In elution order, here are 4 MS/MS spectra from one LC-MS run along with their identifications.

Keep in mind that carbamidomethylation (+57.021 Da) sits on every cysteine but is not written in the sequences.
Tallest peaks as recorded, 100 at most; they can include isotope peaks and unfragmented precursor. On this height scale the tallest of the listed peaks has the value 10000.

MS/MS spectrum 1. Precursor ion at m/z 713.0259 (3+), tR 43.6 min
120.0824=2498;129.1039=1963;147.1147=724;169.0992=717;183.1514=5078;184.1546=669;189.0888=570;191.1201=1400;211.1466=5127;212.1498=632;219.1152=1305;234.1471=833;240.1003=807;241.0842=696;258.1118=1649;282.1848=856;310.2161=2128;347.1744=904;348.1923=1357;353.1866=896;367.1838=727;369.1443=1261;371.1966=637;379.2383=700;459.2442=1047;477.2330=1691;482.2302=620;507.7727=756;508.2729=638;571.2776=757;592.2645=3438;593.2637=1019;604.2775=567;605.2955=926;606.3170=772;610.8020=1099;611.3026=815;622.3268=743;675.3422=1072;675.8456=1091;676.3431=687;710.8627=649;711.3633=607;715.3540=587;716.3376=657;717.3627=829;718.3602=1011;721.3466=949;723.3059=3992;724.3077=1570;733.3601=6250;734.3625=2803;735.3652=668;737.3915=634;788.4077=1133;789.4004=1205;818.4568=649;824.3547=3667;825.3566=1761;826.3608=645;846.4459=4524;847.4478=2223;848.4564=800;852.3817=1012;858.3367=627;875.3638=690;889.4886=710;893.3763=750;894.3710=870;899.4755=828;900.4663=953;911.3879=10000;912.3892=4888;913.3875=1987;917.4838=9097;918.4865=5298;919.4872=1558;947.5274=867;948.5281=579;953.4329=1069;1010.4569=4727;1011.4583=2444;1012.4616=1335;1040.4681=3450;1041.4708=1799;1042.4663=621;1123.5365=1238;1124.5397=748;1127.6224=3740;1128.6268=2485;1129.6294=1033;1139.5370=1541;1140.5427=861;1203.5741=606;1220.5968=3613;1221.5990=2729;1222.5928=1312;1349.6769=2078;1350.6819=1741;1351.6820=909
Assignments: y1 (147.11); y2 (234.15); y3 (348.19); y4 (477.23); y5 (592.26); y6 (723.31); y7 (824.35); y8 (911.39); y9 (1010.46); y10 (1123.54); y11 (1220.60); y11^2 (610.80); b5 (605.30); b6 (733.36); b6^2 (367.18); b7 (846.45); b8 (917.48); b8^2 (459.24); b9^2 (507.77); b10 (1127.62); y1-H2O (129.10); y8-H2O (893.38); y11-NH3 (1203.57); b6-H2O (715.35); b6-NH3 (716.34); b8-H2O (899.48); a8 (889.49); AP internal (169.10); PL-CO internal (183.15); ST internal (189.09); FA-CO internal (191.12); PL internal (211.15); FA internal (219.12); EQ-H2O internal (240.10); EQ internal (258.11); IAP internal (282.18); PLV internal (310.22); EQI-H2O internal (353.19); EQI internal (371.20); Imm-F (120.08); PL-CO internal isotope (184.15); PL internal isotope (212.15); b9^2 isotope (508.27); y5 isotope (593.26); y11^2 isotope (611.30); y6 isotope (724.31); b6 isotope (734.36); b6 2nd isotope (735.37); y7 isotope (825.36); y7 2nd isotope (826.36); b7 isotope (847.45); b7 2nd isotope (848.46); y8 isotope (912.39); y8 2nd isotope (913.39); b8 isotope (918.49); b8 2nd isotope (919.49); y9 isotope (1011.46); y9 2nd isotope (1012.46); y10 isotope (1124.54); b10 isotope (1128.63); b10 2nd isotope (1129.63); y11 isotope (1221.60); y11 2nd isotope (1222.59)
Best candidate: KFAQ[Deamidated]EQIAPLVSTMDENSK (0.85); KFAQEQ[Deamidated]IAPLVSTMDENSK (0.10)

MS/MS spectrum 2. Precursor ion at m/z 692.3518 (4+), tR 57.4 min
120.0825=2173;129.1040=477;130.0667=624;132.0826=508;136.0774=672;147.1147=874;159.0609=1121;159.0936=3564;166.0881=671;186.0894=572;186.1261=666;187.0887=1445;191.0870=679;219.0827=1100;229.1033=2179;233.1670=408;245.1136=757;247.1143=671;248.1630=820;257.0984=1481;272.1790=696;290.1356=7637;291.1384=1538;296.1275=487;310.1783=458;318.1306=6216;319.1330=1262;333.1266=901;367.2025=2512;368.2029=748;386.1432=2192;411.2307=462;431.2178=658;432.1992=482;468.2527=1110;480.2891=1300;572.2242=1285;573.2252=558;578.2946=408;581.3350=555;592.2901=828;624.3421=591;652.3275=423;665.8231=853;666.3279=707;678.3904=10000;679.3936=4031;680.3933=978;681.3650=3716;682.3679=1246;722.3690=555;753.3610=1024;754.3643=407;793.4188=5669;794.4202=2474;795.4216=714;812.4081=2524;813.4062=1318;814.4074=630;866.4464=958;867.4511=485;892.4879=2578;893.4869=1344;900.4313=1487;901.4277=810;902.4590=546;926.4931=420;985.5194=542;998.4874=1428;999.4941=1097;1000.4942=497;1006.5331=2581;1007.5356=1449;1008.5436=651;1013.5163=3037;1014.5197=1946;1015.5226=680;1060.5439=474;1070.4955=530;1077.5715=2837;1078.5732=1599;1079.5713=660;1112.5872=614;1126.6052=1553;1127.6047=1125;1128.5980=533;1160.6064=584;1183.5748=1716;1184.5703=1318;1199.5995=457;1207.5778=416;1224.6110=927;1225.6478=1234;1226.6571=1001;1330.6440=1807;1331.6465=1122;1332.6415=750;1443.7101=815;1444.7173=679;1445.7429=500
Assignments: y1 (147.11); y2 (310.18); y3 (367.20); y4 (480.29); y5 (581.34); y6 (678.39); y7 (793.42); y8 (892.49); y9 (1006.53); y10 (1077.57); y11 (1224.61); b2 (318.13); b3 (431.22); b10 (1070.50); b11 (1183.57); b11^2 (592.29); b12 (1330.64); b12^2 (665.82); b13^2 (722.37); y1-H2O (129.10); y10-NH3 (1060.54); y11-CH4SO (1160.61); y11-NH3 (1207.58); a2 (290.14); AN internal (186.09); M[Oxidation]A-CO internal (191.09); M[Oxidation]A internal (219.08); VM[Oxidation] internal (247.11); M[Oxidation]AN internal (333.13); VM[Oxidation]AN internal (432.20); Imm-F (120.08); Imm-Y (136.08); Imm-W (159.09); a2 isotope (291.14); b2 isotope (319.13); y3 isotope (368.20); b12^2 isotope (666.33); y6 isotope (679.39); y6 2nd isotope (680.39); y7 isotope (794.42); y7 2nd isotope (795.42); y8 isotope (893.49); y9 isotope (1007.54); y9 2nd isotope (1008.54); y10 isotope (1078.57); y10 2nd isotope (1079.57); b11 isotope (1184.57); b12 isotope (1331.65); b12 2nd isotope (1332.64)
Best candidate: MWISSAEHAGLFLVM[Oxidation]ANVDPTIGYK (0.99)

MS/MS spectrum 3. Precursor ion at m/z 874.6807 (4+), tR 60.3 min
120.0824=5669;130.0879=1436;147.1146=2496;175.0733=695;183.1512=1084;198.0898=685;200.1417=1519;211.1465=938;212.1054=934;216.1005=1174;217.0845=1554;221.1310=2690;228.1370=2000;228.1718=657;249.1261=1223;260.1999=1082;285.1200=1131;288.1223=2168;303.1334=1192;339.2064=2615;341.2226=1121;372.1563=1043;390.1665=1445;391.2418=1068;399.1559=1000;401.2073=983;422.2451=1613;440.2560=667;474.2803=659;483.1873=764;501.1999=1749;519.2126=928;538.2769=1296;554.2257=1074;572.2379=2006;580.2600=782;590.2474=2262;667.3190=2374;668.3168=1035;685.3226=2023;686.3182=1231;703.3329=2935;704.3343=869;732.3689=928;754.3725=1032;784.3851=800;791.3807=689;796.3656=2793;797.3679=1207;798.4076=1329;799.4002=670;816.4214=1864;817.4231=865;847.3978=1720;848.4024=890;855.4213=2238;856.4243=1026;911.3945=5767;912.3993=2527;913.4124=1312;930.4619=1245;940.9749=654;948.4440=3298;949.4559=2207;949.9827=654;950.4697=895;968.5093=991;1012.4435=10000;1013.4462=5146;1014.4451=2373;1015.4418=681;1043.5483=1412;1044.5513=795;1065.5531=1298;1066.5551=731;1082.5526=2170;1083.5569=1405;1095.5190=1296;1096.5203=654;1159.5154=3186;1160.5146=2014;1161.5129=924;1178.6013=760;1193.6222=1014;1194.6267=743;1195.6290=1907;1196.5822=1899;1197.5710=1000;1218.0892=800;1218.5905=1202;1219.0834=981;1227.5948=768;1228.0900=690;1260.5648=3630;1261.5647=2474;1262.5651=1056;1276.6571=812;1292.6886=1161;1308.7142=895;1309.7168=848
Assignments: y1 (147.11); y2 (260.20); y3 (391.24); y4 (538.28); y5 (667.32); y6 (796.37); y7 (911.39); y8 (1012.44); y9 (1159.52); y9^2 (580.26); y10 (1260.56); b2 (175.07); b3 (303.13); b4 (390.17); b5 (519.21); b6 (590.25); b7 (703.33); b8 (816.42); b9 (930.46); b10 (1043.55); y1-NH3 (130.09); y4-CH4SO (474.28); y6-CH4SO (732.37); y7-CH4SO (847.40); y8-CH4SO (948.44); y9-CH4SO (1095.52); y21-H2O^2 (1218.09); b3-H2O (285.12); b4-H2O (372.16); b5-H2O (501.20); b6-H2O (572.24); b7-H2O (685.32); b8-H2O (798.41); b18-NH3^2 (940.97); PL-CO internal (183.15); SQ-H2O internal (198.09); LN-CO internal (200.14); PL internal (211.15); SQ internal (216.10); SE internal (217.08); TF-CO internal (221.13); LN internal (228.14); TF internal (249.13); SEA internal (288.12); PLQ internal (339.21); LLN internal (341.22); SEAL internal (401.21); PLQT internal (440.26); Imm-F (120.08); y5 isotope (668.32); b7 isotope (704.33); y6 isotope (797.37); b8 isotope (817.42); y7-CH4SO isotope (848.40); y7 isotope (912.40); y8-CH4SO isotope (949.46); y8 isotope (1013.45); y8 2nd isotope (1014.45); y8 3rd isotope (1015.44); b10 isotope (1044.55); y9-CH4SO isotope (1096.52); y9 isotope (1160.51); y9 2nd isotope (1161.51); y21-H2O^2 isotope (1218.59); y21-H2O^2 2nd isotope (1219.08); y10 isotope (1261.56); y10 2nd isotope (1262.57)
Best candidate: SSQSEALLNITNNGIHFAPLQTFTDEEM[Oxidation]MIK (0.90); SSQSEALLNITNNGIHFAPLQTFTDEEMM[Oxidation]IK (0.05)

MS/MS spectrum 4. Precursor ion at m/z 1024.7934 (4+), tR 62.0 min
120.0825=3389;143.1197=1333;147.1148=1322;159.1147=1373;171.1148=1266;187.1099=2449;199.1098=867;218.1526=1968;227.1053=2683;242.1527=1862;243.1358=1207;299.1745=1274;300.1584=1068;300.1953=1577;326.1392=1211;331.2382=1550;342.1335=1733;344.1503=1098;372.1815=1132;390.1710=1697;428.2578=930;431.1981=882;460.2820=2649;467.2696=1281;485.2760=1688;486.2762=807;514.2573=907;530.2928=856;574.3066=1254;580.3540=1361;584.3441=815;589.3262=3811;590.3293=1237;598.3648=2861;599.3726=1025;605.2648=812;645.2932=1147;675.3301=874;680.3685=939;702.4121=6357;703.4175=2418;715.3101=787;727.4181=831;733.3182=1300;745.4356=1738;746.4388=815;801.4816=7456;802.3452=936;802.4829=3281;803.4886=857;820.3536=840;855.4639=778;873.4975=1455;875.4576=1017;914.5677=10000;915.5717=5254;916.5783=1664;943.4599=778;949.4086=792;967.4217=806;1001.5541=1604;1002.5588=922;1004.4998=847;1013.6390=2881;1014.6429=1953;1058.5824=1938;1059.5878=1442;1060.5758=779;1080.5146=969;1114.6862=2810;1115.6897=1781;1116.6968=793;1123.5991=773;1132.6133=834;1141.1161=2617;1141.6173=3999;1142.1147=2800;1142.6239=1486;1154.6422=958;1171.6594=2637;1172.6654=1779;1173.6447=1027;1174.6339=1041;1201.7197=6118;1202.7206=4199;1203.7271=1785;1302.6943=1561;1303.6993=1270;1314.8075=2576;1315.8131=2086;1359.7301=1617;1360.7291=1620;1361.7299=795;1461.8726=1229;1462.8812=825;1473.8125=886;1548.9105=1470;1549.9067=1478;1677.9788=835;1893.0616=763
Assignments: y1 (147.11); y2 (218.15); y3 (331.24); y4 (460.28); y5 (589.33); y6 (702.41); y7 (801.48); y8 (914.57); y9 (1013.64); y10 (1114.69); y11 (1201.72); y12 (1314.81); y13 (1461.87); y14 (1548.91); y22^2 (1141.12); b2 (187.11); b3 (300.20); b4 (428.26); b5 (485.28); b6 (598.36); b7 (745.44); b8 (873.50); b9 (1001.55); b10 (1058.58); b11 (1171.66); b12 (1302.69); b13 (1359.73); y22-NH3^2 (1132.61); y26-NH3^2 (1360.73); b5-H2O (467.27); b6-H2O (580.35); b7-H2O (727.42); b11-NH3 (1154.64); a2 (159.11); GL-CO internal (143.12); GL internal (171.11); PE-CO internal (199.11); PE internal (227.11); IQ internal (242.15); IE internal (243.14); IQG internal (299.17); GIE internal (300.16); EVD-H2O internal (326.14); DPE internal (342.13); EVD internal (344.15); IEE internal (372.18); PEY internal (390.17); MGIE internal (431.20); PEYGGT internal (605.26); Imm-F (120.08); b5 isotope (486.28); y5 isotope (590.33); b6 isotope (599.37); y6 isotope (703.42); b7 isotope (746.44); y7 isotope (802.48); y7 2nd isotope (803.49); y8 isotope (915.57); y8 2nd isotope (916.58); b9 isotope (1002.56); y9 isotope (1014.64); b10 isotope (1059.59); y10 isotope (1115.69); y10 2nd isotope (1116.70); y22^2 isotope (1141.62); y22^2 2nd isotope (1142.11); y22^2 3rd isotope (1142.62); b11 isotope (1172.67); y11 isotope (1202.72); y11 2nd isotope (1203.73); b12 isotope (1303.70); y12 isotope (1315.81); y13 isotope (1462.88); y14 isotope (1549.91)
Best candidate: SVIQGLFQQGLMGIEVDPEYGGTGASFLSTVLVIEELAK (0.99)

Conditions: The sample derives from Homo sapiens. Proteins were cut into peptides with trypsin. These are HCD spectra.